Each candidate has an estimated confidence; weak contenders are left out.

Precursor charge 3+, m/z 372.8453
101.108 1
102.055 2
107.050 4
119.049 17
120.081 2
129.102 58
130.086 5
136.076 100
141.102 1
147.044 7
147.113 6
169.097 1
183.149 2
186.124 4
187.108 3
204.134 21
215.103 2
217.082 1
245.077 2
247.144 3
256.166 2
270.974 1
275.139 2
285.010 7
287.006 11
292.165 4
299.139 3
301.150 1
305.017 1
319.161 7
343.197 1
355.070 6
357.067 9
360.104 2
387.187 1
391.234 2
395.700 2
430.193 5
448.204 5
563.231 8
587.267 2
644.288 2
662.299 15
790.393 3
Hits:
1. YYKVDEN(+0.98)GK [high, 99%]
Mods: deamidation on N7 | Molecular formula: C50H73N11O18 | Calculated monoisotopic mass: 1115.5135 Da | Backbone bonds with an ion: 7 of 8 | From protein: Ubiquitin-ribosomal protein eS31 fusion protein (Rps27a, P62983) | Position in protein: 105-113
Marked peaks: {"147.113": "y1 +K", "204.134": "y2 +G", "319.161": "y3 +N(+0.98)", "448.204": "y4 +E", "563.231": "y5 +D", "662.299": "y6 +V", "790.393": "y7 +K", "395.700": "y7++", "129.102": "y1-H2O", "130.086": "y1-NH3", "186.124": "y2-H2O", "187.108": "y2-NH3", "301.150": "y3-H2O", "430.193": "y4-H2O", "644.288": "y6-H2O", "387.187": "y7-NH3++", "299.139": "a2", "215.103": "int(VD)", "217.082": "int(DE-CO)", "245.077": "int(DE)", "292.165": "int(YK)", "343.197": "int(KVD)", "360.104": "int(DEN(+0.98))", "391.234": "int(YKV)", "101.108": "immonium K", "102.055": "immonium E", "136.076": "immonium Y"}

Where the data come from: Sample: Mus musculus. Sample details: fraction: SAX fraction pH 3. Proteolysis: trypsin. The data were collected using HCD fragmentation.